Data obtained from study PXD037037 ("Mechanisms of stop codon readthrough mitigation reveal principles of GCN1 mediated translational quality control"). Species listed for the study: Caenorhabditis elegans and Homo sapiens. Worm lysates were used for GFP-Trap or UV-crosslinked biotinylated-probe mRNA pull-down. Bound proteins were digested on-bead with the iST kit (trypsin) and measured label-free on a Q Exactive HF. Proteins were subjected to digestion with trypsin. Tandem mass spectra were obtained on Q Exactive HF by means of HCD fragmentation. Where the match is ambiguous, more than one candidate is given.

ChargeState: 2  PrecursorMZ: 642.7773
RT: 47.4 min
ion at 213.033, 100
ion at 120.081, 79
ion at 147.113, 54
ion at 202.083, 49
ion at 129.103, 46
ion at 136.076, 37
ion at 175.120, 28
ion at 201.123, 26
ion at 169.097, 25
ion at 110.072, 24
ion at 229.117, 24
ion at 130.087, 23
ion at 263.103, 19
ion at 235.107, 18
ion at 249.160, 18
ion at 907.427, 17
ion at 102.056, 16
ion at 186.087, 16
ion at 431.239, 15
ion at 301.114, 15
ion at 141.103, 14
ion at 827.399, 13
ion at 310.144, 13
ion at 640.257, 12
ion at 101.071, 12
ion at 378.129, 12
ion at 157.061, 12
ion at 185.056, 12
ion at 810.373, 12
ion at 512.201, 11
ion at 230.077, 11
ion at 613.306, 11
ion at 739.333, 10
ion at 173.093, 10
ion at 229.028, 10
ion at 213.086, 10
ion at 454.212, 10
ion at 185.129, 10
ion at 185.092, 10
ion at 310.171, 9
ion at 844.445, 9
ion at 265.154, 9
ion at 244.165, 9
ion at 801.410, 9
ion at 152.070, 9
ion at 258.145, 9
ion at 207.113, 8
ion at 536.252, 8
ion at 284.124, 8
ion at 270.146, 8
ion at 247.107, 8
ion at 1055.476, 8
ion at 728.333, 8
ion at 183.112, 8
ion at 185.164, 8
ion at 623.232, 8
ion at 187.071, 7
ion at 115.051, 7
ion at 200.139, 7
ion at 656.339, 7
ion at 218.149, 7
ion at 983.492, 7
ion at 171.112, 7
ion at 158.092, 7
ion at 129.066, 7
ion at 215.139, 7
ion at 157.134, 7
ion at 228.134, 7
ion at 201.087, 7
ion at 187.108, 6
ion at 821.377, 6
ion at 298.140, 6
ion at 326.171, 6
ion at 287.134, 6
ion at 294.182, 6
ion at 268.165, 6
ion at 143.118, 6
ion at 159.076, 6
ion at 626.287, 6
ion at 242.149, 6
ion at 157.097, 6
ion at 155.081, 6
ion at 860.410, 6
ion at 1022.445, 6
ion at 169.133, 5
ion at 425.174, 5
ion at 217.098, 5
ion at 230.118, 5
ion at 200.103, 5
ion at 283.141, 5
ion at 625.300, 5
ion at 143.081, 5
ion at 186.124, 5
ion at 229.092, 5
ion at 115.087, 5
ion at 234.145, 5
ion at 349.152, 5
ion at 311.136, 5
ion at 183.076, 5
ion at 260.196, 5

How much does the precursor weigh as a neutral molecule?
1283.540 Da, obtained as 2 × (m/z − 1.00728).

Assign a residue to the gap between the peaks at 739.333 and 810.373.
The residue matching the gap of 71.040 is alanine (A), residue mass 71.037.

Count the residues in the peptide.
It contains 11 residues.

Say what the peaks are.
[(101.071, "imm(Q)"), (120.081, "imm(F)"), (129.103, "y1-H2O"), (130.087, "y1-NH3"), (147.113, "y1"), (235.107, "a2"), (263.103, "b2"), (268.165, "int(PAV)"), (284.124, "int(DPA)"), (310.144, "y2"), (378.129, "b3"), (425.174, "y3"), (454.212, "y8(2+)"), (512.201, "y4"), (623.232, "y5-NH3"), (640.257, "y5"), (739.333, "y6"), (810.373, "y7"), (907.427, "y8"), (1022.445, "y9")]

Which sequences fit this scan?
FDDPAVQSDM[Dioxidation]K, 0.90

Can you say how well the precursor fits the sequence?
The computed m/z is 642.7743; the error is therefore +4.7 ppm.

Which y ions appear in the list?
y1, y2, y3, y4, y5, y6, y7, y8 and y9.

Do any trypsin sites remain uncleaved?
None present.

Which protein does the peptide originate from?
Heat shock protein hsp-1 (hsp-1, P09446, Caenorhabditis elegans), residues 78 to 88.